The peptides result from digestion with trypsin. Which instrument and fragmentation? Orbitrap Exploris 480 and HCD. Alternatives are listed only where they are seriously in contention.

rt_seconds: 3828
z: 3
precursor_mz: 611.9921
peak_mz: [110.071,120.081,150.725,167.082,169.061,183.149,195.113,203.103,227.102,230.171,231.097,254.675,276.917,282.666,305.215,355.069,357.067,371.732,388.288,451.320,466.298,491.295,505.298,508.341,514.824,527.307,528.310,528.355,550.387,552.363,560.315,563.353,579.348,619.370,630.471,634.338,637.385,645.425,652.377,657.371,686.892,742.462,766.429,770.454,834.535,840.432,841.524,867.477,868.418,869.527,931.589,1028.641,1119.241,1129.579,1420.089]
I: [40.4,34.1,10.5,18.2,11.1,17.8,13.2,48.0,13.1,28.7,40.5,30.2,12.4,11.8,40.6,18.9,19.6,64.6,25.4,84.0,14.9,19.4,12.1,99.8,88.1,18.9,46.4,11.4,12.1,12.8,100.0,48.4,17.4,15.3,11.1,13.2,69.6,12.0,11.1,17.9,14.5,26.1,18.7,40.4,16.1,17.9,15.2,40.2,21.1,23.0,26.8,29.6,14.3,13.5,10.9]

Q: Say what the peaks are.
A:
  451.32 y1
  508.34 y2
  254.68 y2²⁺
  637.39 y3
  766.43 y4
  867.48 y5
  491.30 b1
  619.37 y3-H2O
  560.32 b2-H3PO4
  657.37 b3-H3PO4
  770.45 b4-H3PO4
  869.53 b5-H3PO4
  305.22 tag ion

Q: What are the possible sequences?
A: [TMTpro]-WS[Phospho]PLVTEEGK[TMTpro]
Probability correct: 99%